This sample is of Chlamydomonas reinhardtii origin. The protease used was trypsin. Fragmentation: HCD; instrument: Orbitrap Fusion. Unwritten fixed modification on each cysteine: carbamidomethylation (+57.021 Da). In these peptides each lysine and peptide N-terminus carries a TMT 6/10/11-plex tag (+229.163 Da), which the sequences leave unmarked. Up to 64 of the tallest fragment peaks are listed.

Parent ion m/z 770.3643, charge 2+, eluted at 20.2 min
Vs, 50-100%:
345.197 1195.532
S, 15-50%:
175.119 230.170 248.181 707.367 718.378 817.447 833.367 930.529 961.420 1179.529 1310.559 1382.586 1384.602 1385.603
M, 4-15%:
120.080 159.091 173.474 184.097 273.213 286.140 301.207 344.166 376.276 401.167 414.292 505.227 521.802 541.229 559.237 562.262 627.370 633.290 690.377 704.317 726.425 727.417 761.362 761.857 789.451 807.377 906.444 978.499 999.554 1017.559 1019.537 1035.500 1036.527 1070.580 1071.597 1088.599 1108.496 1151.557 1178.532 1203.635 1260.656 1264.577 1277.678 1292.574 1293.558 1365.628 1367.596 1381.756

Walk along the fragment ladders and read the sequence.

The 2+ precursor ion, m/z 770.3643, has neutral mass 1538.714 Da.

y series, reading in from the C-terminus, initial value water plus a proton (19.018):
y1 175.119: +156.101 = R
y? 707.367: +532.248 = residues left unassigned
y? 1035.500: +328.133 = residues left unassigned
y? 1195.532: +160.032 = C(+57.02)
Mass difference, last y ion to MH+: 344.19 = a mass that would fit D, after taking off the terminal +229.16

b series (read from the N-terminus; start 1.007, a proton):
b1 345.197: +344.190 = a mass that would fit D, after taking off the terminal +229.16
b2 505.227: +160.030 = C(+57.02)
b? 633.290: +128.063 = a gap that may be Q, or A + G (this step gives no order)
b? 704.317: +71.027 = A
b? 833.367: +129.050 = E
b? 961.420: +128.053 = Q
b? 1108.496: +147.076 = F
b? 1179.529: +71.033 = A
MH+ - H2O - last b ion: 342.18 = a gap that may be R + W (this step gives no order)

Joining the ladders at b 1179.529 and y 175.119: 186.08 = W

That gives (344.190 Da)C(128.063 Da)AEQFAWR; these steps do not settle the rest.

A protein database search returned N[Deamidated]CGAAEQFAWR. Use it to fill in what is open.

- [TMT6plex]-N[Deamidated]: calculated 344.190, observed 344.190
- GA: calculated 128.059, observed 128.063
Calculated mass 1538.714 Da; observed 1538.714 Da.

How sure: secure
Fragment ions: y1 175.119, y5 707.367, y9 1035.500, y10 1195.532, b1 345.197, b2 505.227, b4 633.290, b5 704.317, b6 833.367, b7 961.420, b8 1108.496, b9 1179.529, prec-H2O²⁺ 761.362, prec-NH3²⁺ 761.857, Imm-F 120.080, Imm-W 159.091, tag ion 230.170